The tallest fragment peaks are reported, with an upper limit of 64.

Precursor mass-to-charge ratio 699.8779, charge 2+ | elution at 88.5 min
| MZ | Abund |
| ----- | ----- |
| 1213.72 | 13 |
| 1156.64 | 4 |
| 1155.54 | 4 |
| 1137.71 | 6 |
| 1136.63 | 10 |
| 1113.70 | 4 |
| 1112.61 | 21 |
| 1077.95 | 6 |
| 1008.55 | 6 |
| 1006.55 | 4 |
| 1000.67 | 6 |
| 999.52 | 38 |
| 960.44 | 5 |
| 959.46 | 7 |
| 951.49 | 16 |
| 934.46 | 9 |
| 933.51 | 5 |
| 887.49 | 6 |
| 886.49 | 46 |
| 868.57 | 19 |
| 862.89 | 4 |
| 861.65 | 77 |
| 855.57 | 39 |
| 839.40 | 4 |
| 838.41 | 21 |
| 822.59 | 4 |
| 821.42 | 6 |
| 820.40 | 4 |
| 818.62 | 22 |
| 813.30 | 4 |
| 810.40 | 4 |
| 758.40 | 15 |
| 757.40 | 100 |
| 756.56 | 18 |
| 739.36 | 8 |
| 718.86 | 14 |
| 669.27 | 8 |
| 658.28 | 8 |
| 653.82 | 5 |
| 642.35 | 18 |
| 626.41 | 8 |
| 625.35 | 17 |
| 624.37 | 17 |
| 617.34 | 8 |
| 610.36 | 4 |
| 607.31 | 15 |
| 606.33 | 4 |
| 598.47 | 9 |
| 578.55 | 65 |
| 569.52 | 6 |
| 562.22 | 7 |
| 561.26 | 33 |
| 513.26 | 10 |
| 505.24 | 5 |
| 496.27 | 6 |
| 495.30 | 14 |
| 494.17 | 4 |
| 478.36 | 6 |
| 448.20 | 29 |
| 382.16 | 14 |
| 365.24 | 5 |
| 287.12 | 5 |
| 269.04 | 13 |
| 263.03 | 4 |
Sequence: NATLLEPVLGKDE 99%
Chemical formula: C61H103N15O22 | Monoisotopic mass: 1397.7402 Da | Precursor mass error: +0.7 ppm | Matched intensity: 61% | Bond coverage: 10 of 12 | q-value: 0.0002 | Order not shown by the fragments: N1-A2, D12-E13
Fragment annotation: 263.03 y2 | 448.20 y4 | 561.26 y5 | 757.40 y7 | 886.49 y8 | 999.52 y9 | 1112.61 y10 | 1213.72 y11 | 607.31 y11++ | 287.12 b3 | 513.26 b5 | 642.35 b6 | 739.36 b7 | 838.41 b8 | 951.49 b9 | 1008.55 b10 | 1136.63 b11 | 598.47 y11-H2O++ | 269.04 b3-H2O | 382.16 b4-H2O | 495.30 b5-H2O | 624.37 b6-H2O | 625.35 b6-NH3 | 820.40 b8-H2O | 821.42 b8-NH3 | 933.51 b9-H2O | 934.46 b9-NH3 | 562.22 y5 iso1 | 626.41 b6-NH3 iso1 | 758.40 y7 iso1 | 822.59 b8-NH3 iso1 | 839.40 b8 iso1 | 887.49 y8 iso1 | 1000.67 y9 iso1 | 1113.70 y10 iso1 | 1137.71 b11 iso1

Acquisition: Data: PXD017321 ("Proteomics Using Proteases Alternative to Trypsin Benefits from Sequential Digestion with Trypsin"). Organism(s): Schizosaccharomyces pombe OY26. Sample details: strain: oy26; material: whole cell lysate; extract: in-gel digest with GluC. Digestion was done with Glu-C. Measured on LTQ Orbitrap Elite (CID). The fragment scans are low resolution (about ±0.5 m/z).